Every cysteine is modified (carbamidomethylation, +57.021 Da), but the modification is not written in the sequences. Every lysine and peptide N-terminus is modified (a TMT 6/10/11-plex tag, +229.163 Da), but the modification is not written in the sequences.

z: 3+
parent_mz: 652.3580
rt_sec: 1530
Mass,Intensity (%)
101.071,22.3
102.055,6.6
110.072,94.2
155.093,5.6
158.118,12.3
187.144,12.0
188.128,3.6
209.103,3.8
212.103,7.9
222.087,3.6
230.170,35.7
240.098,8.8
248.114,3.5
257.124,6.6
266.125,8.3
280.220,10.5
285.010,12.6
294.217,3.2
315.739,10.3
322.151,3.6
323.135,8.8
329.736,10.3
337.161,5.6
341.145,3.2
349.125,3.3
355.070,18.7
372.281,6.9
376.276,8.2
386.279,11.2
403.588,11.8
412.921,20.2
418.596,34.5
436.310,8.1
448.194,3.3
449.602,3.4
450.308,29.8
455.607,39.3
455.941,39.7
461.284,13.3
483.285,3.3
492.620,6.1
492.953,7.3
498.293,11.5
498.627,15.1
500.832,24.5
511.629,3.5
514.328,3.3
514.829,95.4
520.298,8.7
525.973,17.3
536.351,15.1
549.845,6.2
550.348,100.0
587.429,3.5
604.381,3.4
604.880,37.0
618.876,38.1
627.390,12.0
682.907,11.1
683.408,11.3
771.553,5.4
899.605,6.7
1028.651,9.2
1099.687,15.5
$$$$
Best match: KALQEAHQQTLDD
ID confidence: 0.98
Other candidates: n/a
PTMs: only the fixed ones
Error: -0.2 ppm
Share of listed intensity explained: 52%
Cleavages seen: 8 of 12
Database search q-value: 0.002
Neutral mass: 1954.052 Da
Peptide ends: one end was not made by the enzyme
Interpreted peaks: 550.348 [b6^2]; 514.829 [b5^2]; 110.072 [H immonium]; 618.876 [b7^2]; 230.170 [cleaved tag]; 450.308 [b4^2]; 101.071 [Q immonium]; 1099.687 [b6]; 683.408 [b8^2 13C]; 386.279 [b3^2]; 682.907 [b8^2]; 329.736 [b2^2]; 1028.651 [b5]; 266.125 [internal HQ]; 899.605 [b4]; 102.055 [E immonium]; 257.124 [internal QQ]; 337.161 [internal AHQ]; 771.553 [b3]; 209.103 [internal AH]; 587.429 [b1]; 294.217 [b1^2]

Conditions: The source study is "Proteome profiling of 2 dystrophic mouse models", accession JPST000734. The sample under study is from Mus musculus. The sample: strain: C57BL/6 background; material: tibialis anterior muscle; health: mixed: healthy and Duchenne muscular dystrophy models; multiplexed genotypes: wild type, mdx, mdx52 (3 mice each); fraction: IEF fraction 69. The protease used was trypsin. Spectra were acquired by HCD fragmentation; the instrument was Q Exactive.